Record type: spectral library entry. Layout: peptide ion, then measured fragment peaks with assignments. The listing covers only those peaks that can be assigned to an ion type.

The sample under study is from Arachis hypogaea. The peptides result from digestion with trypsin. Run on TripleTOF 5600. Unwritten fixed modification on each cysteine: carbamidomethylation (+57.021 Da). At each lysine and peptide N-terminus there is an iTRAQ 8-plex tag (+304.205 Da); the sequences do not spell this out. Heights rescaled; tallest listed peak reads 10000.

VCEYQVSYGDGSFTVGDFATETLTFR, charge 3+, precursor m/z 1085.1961
175.119  6792 <y_1>,
322.194  4473 <y_2>,
404.274  10000 <b_1>,
423.241  5776 <y_3>,
536.327  4907 <y_4>,
693.353  9688 <b_3>,
766.415  2876 <y_6>,
828.425  4241 <a_4>,
856.409  2252 <b_4>,
938.491  3206 <y_8>,
984.471  9390 <b_5>,
1083.541  8408 <b_6>,
1153.555  2316 <b_7-NH3>,
1170.578  7129 <b_7>,
1200.573  2252 <y_10>,
1257.597  7109 <y_11>,
1315.645  2318 <b_8-H2O>
ID confidence: almost certain, 99%

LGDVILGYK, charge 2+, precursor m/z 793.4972
305.211  5948 <intact tag>,
451.316  10000 <y_1>,
475.317  2142 <b_2>,
590.338  5227 <b_3>,
671.402  4913 <y_3>,
689.412  5564 <b_4>,
784.487  2613 <y_4>,
802.490  1953 <b_5>,
972.595  1800 <b_7>,
996.654  2935 <y_6>
ID confidence: almost certain, 99%

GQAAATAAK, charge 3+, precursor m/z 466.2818
362.230  3730 <b_1>,
451.317  5151 <y_1>,
462.295  1970 <a_2>,
490.291  9956 <b_2>,
522.357  5542 <y_2>,
533.334  1791 <a_3>,
561.330  10000 <b_3>,
593.396  1949 <y_3>,
604.372  727 <a_4>,
632.370  5005 <b_4>,
694.443  1138 <y_4>,
703.413  2245 <b_5>,
747.456  306 <y_5-H2O>,
765.480  453 <y_5>,
786.442  1312 <b_6-H2O>
ID confidence: almost certain, 99%

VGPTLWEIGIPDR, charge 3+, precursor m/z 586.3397
158.091  1520 <y_1-NH3>,
305.211  1856 <intact tag>,
370.173  3434 <y_3-NH3>,
376.290  1280 <a_1>,
387.194  2783 <y_3>,
404.282  10000 <b_1>,
461.301  2958 <b_2>,
500.282  876 <y_4>,
557.308  5925 <y_5>,
641.384  2315 <b_4-H2O>,
668.364  879 <y_12-H2O++>,
670.396  3843 <y_6>,
754.474  890 <b_5-H2O>,
772.486  2079 <b_5>,
799.427  1917 <y_7>
ID confidence: almost certain, 99%